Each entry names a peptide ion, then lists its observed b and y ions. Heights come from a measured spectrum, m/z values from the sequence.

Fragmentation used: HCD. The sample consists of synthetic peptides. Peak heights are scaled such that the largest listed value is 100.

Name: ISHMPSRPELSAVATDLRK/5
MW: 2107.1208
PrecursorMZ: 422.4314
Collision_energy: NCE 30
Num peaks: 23
147.113 29 y1+
201.123 21 b2+
208.653 16 y3++
235.115 8 b4++
266.166 6 y4++
268.164 4 y7+++
316.690 42 y5++
338.182 44 b3+
352.208 47 y6++
401.743 28 y7++
416.298 91 y3+
437.261 5 y8++
469.223 18 b4+
518.256 54 b9++
531.325 69 y4+
547.309 8 y15+++
574.798 18 b10++
590.989 5 y16+++
618.314 21 b11++
632.373 85 y5+
653.832 21 b12++
703.410 100 y6+
802.478 19 y7+

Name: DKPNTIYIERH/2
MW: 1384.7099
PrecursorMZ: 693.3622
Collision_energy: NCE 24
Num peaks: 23
156.077 7 y1+
244.129 12 b2+
312.178 5 y2+
341.182 1 b3+
441.220 4 y3+
455.225 1 b4+
466.253 1 y7++
523.275 1 y8++
554.305 6 y4+
556.273 2 b5+
571.801 100 y9++
615.828 6 b10++
635.849 25 y10++
669.357 5 b6+
717.368 20 y5+
830.452 6 y6+
832.420 1 b7+
931.500 5 y7+
945.504 1 b8+
1045.542 4 y8+
1074.547 2 b9+
1142.595 33 y9+
1230.648 4 b10+

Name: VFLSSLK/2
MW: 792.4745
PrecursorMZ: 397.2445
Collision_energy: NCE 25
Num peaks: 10
147.113 5 y1+
247.144 25 b2+
260.197 4 y2+
274.176 1 y5++
347.229 6 y3+
347.710 3 y6++
360.228 1 b3+
434.261 20 y4+
547.345 100 y5+
694.413 60 y6+

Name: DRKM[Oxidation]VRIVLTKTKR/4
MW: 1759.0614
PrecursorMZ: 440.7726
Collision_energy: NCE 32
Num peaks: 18
175.119 47 y1+
202.634 15 y3++
266.682 9 y4++
272.135 2 b2+
303.214 23 y2+
317.206 5 y5++
338.867 5 b8+++
401.721 4 b6++
404.262 100 y3+
458.263 6 b7++
486.626 3 b12+++
507.797 31 b8++
529.324 6 b13+++
532.357 32 y4+
564.340 22 b9++
614.863 18 b10++
633.404 11 y5+
678.911 13 b11++

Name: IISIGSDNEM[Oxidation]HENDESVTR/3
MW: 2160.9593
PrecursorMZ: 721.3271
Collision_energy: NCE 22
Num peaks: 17
175.119 2 y1+
227.175 25 b2+
314.207 7 b3+
410.693 1 y7++
427.292 2 b4+
591.310 2 y5+
617.262 3 y10++
706.337 3 y6+
738.805 3 y12++
796.318 3 y13++
820.380 2 y7+
839.834 9 y14++
868.345 44 y15++
924.887 14 y16++
949.422 3 y8+
968.403 100 y17++
1024.945 5 y18++

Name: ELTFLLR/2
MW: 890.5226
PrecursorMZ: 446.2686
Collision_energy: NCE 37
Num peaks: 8
175.119 77 y1+
243.134 9 b2+
274.681 2 y4++
288.203 50 y2+
401.287 100 y3+
548.355 78 y4+
649.403 90 y5+
762.487 4 y6+

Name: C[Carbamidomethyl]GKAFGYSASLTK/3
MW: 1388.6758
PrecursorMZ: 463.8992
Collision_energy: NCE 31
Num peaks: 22
147.113 26 y1+
218.059 5 b2+
248.160 41 y2+
260.160 2 y5++
303.676 5 y6++
311.144 2 b6++
346.154 6 b3+
361.245 14 y3+
385.208 2 y7++
417.191 5 b4+
436.192 3 b8++
448.277 49 y4+
519.314 43 y5+
564.260 10 b5+
606.346 100 y6+
615.330 3 y12++
621.281 37 b6+
622.292 13 b12++
769.409 12 y7+
784.345 11 b7+
826.430 12 y8+
871.377 2 b8+

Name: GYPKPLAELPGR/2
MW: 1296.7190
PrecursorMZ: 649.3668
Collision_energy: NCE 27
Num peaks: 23
175.119 1 y1+
221.092 3 b2+
232.140 1 y2+
318.145 3 b3+
329.193 4 y3+
426.751 18 y8++
442.277 5 y4+
446.240 2 b4+
490.798 4 y9++
533.800 1 b10++
539.324 67 y10++
543.293 1 b5+
571.320 4 y5+
620.856 2 y11++
642.357 7 y6+
656.377 1 b6+
755.441 3 y7+
852.494 100 y8+
856.456 1 b8+
969.540 1 b9+
980.589 5 y9+
1077.641 8 y10+
1123.615 1 b11+

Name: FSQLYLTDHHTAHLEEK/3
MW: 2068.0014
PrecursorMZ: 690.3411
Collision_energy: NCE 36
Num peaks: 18
147.113 70 y1+
235.108 28 b2+
276.155 81 y2+
363.166 49 b3+
405.198 65 y3+
518.282 48 y4+
551.275 65 y9++
655.341 50 y5+
659.313 76 y11++
715.855 29 y12++
726.378 48 y6+
797.386 99 y13++
827.426 72 y7+
853.928 49 y14++
961.474 19 y16++
964.485 100 y8+
1101.544 53 y9+
1317.618 39 y11+

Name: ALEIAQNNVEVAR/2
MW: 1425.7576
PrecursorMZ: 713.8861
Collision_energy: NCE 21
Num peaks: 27
175.119 16 y1+
185.128 42 b2+
246.156 36 y2+
314.171 100 b3+
345.224 23 y3+
427.255 48 b4+
465.244 5 y8++
474.267 35 y4+
498.292 39 b5+
500.762 10 y9++
557.304 31 y10++
573.336 11 y5+
621.826 42 y11++
626.351 16 b6+
678.367 5 y12++
687.378 18 y6+
740.394 6 b7+
801.421 41 y7+
854.437 3 b8+
929.480 52 y8+
953.505 9 b9+
1000.517 73 y9+
1082.548 5 b10+
1113.601 21 y10+
1181.616 6 b11+
1242.644 6 y11+
1252.653 3 b12+

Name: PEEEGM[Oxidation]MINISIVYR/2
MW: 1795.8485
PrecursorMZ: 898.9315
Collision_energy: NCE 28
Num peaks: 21
175.119 22 y1+
227.103 54 b2+
338.182 22 y2+
356.145 56 b3+
437.251 38 y3+
485.188 40 b4+
550.335 13 y4+
637.367 68 y5+
689.245 18 b6+
750.451 21 y6+
820.285 22 b7+
864.494 100 y7+
933.369 21 b8+
977.578 54 y8+
1047.412 11 b9+
1108.618 44 y9+
1160.496 5 b10+
1255.654 5 y10+
1312.675 32 y11+
1441.718 14 y12+
1570.760 12 y13+

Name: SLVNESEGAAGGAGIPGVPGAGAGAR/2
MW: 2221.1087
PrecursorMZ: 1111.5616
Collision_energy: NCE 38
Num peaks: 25
175.119 13 y1+
201.123 14 b2+
246.156 2 y2+
300.192 5 b3+
303.178 4 y3+
374.215 3 y4+
431.236 8 y5+
502.273 2 y6+
543.277 5 b5+
559.295 3 y7+
656.347 85 y8+
755.416 4 y9+
812.437 5 y10+
816.373 1 b8+
909.490 100 y11+
1022.574 4 y12+
1079.596 14 y13+
1150.633 4 y14+
1207.654 6 y15+
1264.676 19 y16+
1335.713 14 y17+
1406.750 4 y18+
1463.771 9 y19+
1592.814 2 y20+
1679.846 3 y21+